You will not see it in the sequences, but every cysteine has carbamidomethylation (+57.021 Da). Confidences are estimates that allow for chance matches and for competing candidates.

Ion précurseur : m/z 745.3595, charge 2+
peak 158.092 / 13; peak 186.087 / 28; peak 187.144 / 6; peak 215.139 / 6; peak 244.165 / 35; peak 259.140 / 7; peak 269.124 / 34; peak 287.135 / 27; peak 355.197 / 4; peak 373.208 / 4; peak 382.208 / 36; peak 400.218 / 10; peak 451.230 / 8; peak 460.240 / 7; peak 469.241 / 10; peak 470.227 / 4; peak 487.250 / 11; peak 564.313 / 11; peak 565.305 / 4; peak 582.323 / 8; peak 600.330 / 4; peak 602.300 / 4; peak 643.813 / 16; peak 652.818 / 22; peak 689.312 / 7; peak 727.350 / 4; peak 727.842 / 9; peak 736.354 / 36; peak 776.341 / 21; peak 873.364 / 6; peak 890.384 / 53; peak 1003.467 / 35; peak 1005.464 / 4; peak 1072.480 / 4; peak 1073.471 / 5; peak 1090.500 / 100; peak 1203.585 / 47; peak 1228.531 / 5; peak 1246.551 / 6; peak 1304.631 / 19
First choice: NATLSLNSNDSEPK
P(correct): 99%
Modifications: none; Calculated mass: 1488.7056 Da; Explained intensity: 94%; Taxon: Homo sapiens
Explained peaks:
peak 158.092 / 13 "a2"; peak 186.087 / 28 "b2"; peak 187.144 / 6 "internal TL-CO"; peak 215.139 / 6 "internal TL"; peak 244.165 / 35 "y2"; peak 259.140 / 7 "a3"; peak 269.124 / 34 "b3-H2O"; peak 287.135 / 27 "b3"; peak 355.197 / 4 "y3-H2O"; peak 373.208 / 4 "y3"; peak 382.208 / 36 "b4-H2O"; peak 400.218 / 10 "b4"; peak 451.230 / 8 "?"; peak 460.240 / 7 "y4"; peak 469.241 / 10 "b5-H2O"; peak 470.227 / 4 "b5-NH3"; peak 487.250 / 11 "b5"; peak 564.313 / 11 "?"; peak 565.305 / 4 "?"; peak 582.323 / 8 "b6-H2O"; peak 600.330 / 4 "b6"; peak 602.300 / 4 "y11²⁺"; peak 643.813 / 16 "y12-H2O²⁺"; peak 652.818 / 22 "y12²⁺"; peak 689.312 / 7 "y6"; peak 727.350 / 4 "?"; peak 727.842 / 9 "?"; peak 736.354 / 36 "precursor-H2O²⁺"; peak 776.341 / 21 "y7"; peak 873.364 / 6 "y8-NH3"; peak 890.384 / 53 "y8"; peak 1003.467 / 35 "y9"; peak 1005.464 / 4 "?"; peak 1072.480 / 4 "y10-H2O"; peak 1073.471 / 5 "y10-NH3"; peak 1090.500 / 100 "y10"; peak 1203.585 / 47 "y11"; peak 1228.531 / 5 "b12-H2O"; peak 1246.551 / 6 "b12"; peak 1304.631 / 19 "y12"

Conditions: The sample analysed here came from Homo sapiens. The peptides result from digestion with trypsin. Fragmentation technique: HCD.